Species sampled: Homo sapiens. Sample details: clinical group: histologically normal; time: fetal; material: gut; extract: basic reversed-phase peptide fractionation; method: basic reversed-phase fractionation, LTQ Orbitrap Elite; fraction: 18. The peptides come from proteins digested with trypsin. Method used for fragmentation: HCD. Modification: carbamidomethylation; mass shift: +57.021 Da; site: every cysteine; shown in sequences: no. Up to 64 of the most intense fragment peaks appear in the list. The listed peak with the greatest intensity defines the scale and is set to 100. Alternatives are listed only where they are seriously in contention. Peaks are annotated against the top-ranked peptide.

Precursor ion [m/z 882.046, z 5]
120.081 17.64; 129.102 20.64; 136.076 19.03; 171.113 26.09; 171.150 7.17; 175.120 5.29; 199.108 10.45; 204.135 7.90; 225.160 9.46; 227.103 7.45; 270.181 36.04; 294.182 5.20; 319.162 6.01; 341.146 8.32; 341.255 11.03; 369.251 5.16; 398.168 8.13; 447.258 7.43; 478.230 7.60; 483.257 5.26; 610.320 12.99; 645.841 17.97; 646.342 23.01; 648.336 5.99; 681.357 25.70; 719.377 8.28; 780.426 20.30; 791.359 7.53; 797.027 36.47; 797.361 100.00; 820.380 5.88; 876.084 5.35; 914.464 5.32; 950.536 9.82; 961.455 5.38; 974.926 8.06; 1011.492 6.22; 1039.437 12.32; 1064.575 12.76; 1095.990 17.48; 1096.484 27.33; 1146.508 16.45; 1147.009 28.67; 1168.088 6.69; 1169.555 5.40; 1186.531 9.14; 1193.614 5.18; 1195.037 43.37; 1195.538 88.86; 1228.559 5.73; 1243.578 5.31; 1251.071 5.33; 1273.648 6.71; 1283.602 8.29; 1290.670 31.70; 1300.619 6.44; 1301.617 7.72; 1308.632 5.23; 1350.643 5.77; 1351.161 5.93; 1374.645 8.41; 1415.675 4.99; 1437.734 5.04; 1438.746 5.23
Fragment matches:
imm F: 120.081
y1-H2O: 129.102
imm Y: 136.076
b2: 171.113
y2: 204.135
b3: 270.181
y3: 319.162
internal PEN: 341.146
a4: 341.255
b4: 369.251
internal PENG: 398.168
y4: 447.258
internal AYKD: 478.230
y5: 610.320
y12++: 645.841
y12++ 13C: 646.342
y6: 681.357
y13++: 719.377
y7: 780.426
y9: 950.536
b10: 961.455
y10: 1064.575
y11: 1193.614
y12-NH3: 1273.648
y12: 1290.670
y24-H2O++: 1351.161
y13: 1437.734
y13 13C: 1438.746
Likeliest peptide: IGVVGGSDFEKVQEQLGNDVVEKYDYVFPENGLVAYKDGK via the M+1 peak (prob. 85%)
Elemental formula: C199H302N48O65; Matched intensity: 41%; Bond coverage: 15 of 39; Source protein: Phosphomannomutase 2 (PMM2, O15305); Residues: 41-80; Observed mass: 4405.194 Da (M+1 peak); Stretches of unproven order: I1-G2, G5-E10, K11-V27, G32-L33, G39-K40